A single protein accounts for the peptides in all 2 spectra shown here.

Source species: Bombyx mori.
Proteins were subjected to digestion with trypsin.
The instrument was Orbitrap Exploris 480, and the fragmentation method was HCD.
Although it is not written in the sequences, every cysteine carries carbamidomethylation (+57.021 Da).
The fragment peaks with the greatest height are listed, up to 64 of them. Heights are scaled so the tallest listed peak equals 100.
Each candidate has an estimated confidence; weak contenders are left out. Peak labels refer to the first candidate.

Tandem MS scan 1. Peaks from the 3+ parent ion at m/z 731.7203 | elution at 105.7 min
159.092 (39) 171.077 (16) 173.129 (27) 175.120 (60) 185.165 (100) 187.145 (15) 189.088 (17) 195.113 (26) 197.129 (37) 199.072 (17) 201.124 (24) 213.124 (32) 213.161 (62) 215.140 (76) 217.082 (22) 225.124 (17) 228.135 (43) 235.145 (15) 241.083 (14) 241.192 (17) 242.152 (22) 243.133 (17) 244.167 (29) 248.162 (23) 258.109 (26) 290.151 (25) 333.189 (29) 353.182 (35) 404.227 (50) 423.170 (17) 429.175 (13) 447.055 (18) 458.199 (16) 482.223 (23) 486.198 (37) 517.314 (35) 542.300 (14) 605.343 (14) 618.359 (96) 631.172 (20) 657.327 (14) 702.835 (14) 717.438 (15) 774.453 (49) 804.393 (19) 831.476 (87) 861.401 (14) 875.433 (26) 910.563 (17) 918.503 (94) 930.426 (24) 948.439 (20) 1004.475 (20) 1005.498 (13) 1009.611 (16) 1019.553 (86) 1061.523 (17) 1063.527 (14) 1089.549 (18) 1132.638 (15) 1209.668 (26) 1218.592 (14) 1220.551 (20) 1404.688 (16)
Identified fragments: internal TS-H2O (171.077) | internal SL-CO (173.129) | y1 (175.120) | a2 (185.165) | internal LT-CO (187.145) | internal TS (189.088) | internal LT-H2O (197.129) | internal ES-H2O (199.072) | internal SL (201.124) | b2 (213.161) | internal LT (215.140) | internal ES (217.082) | internal VAG (228.135) | internal IAG (242.152) | y3 (333.189) | y4 (404.227) | y5 (517.314) | y6 (618.359) | y7 (717.438) | y8 (774.453) | y9 (831.476) | b8 (861.401) | y10 (918.503) | b9-H2O (930.426) | b9 (948.439) | y11 (1019.553) | b10 (1061.523) | y12 (1132.638)
Interpretation: IVAGFEN(deam)ESLLTSGGVTIAGTR, 90%

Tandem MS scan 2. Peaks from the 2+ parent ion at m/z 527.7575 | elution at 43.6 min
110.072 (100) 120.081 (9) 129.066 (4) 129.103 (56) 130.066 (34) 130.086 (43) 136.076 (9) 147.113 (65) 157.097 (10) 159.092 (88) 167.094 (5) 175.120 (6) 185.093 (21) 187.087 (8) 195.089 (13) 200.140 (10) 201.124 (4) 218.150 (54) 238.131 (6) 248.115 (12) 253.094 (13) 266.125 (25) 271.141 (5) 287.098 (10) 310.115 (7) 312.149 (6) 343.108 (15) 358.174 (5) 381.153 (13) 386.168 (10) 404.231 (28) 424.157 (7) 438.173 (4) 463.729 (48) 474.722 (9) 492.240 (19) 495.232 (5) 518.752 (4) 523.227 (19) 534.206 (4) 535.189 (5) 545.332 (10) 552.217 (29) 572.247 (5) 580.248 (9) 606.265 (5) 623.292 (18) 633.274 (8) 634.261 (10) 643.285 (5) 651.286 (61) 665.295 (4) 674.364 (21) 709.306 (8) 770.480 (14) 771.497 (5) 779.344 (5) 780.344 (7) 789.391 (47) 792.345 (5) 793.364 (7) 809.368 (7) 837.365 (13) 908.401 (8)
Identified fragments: imm H (110.072) | b2 (129.066) | y1-H2O (129.103) | y1-NH3 (130.086) | y1 (147.113) | imm W (159.092) | internal GH-CO (167.094) | internal GH (195.089) | y2-H2O (200.140) | y2-NH3 (201.124) | y2 (218.150) | a3 (238.131) | b3-H2O (248.115) | internal HD (253.094) | b3 (266.125) | internal GNV (271.141) | internal DGN (287.098) | internal GHD (310.115) | b4 (381.153) | internal DGNV (386.168) | y3 (404.231) | internal HDGN (424.157) | b5 (438.173) | y8 2+ (463.729) | y9 2+ (492.240) | precursor-H2O 2+ (518.752) | b6-H2O (534.206) | b6-NH3 (535.189) | b6 (552.217) | a7 (623.292) | b7-H2O (633.274) | b7-NH3 (634.261) | b7 (651.286) | y6 (674.364) | y7 (789.391) | a8 (809.368) | b8 (837.365) | b9 (908.401)
Interpretation: AGHDGNVWAK, 99%

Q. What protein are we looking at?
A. Profilin (Q68HB4).

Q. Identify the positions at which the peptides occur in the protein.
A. AGHDGNVWAK (23-32), IVAGFENESLLTSGGVTIAGTR (46-67).

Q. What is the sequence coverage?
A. The covered part amounts to 32 of 126 residues (25%).